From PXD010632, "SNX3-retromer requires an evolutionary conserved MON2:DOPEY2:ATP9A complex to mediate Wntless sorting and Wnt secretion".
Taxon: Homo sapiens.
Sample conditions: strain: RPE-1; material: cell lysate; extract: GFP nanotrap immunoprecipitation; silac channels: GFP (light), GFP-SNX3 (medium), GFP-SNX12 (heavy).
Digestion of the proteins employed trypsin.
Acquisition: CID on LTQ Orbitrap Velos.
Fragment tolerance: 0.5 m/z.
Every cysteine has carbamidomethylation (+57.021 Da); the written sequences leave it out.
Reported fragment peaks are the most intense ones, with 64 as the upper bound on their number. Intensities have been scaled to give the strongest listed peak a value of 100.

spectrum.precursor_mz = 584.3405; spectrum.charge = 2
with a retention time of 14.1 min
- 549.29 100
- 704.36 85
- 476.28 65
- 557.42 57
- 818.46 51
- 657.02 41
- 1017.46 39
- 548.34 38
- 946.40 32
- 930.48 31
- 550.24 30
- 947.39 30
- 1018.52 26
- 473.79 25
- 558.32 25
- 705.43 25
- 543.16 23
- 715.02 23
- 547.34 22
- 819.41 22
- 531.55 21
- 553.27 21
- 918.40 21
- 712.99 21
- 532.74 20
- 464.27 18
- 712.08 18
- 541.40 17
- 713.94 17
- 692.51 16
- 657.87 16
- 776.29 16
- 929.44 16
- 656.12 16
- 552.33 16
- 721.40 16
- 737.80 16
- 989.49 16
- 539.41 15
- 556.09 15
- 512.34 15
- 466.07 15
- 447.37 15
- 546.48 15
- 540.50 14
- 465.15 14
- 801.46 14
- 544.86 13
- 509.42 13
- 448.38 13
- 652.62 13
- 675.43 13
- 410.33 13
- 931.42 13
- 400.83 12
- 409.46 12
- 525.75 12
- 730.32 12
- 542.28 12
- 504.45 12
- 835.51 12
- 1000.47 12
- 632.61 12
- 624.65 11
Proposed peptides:
#1 AR(+6)LEVENQAK(+4) (fairly confident, 95%)
PTMs: a heavy SILAC label on R2 and a SILAC label on K10
Formula: C42[13C]6H80[2H]4N16O17
Precursor mass error: +1.0 ppm
Matched intensity: 34%
Backbone bonds with an ion: 6 of 9
Source protein: Conserved oligomeric Golgi complex subunit 5 (COG5, Q9UP83)
Residues: 235-244
Order taken from the database: R2-E4, V5-E6
Peak identities: 464.27 -> y4, 549.29 -> y9++, 476.28 -> b4, 704.36 -> b6, 818.46 -> b7, 946.40 -> b8, 1017.46 -> b9, 929.44 -> b8-NH3, 1000.47 -> b9-NH3, 705.43 -> b6 M+1, 819.41 -> b7 M+1, 1018.52 -> b9 M+1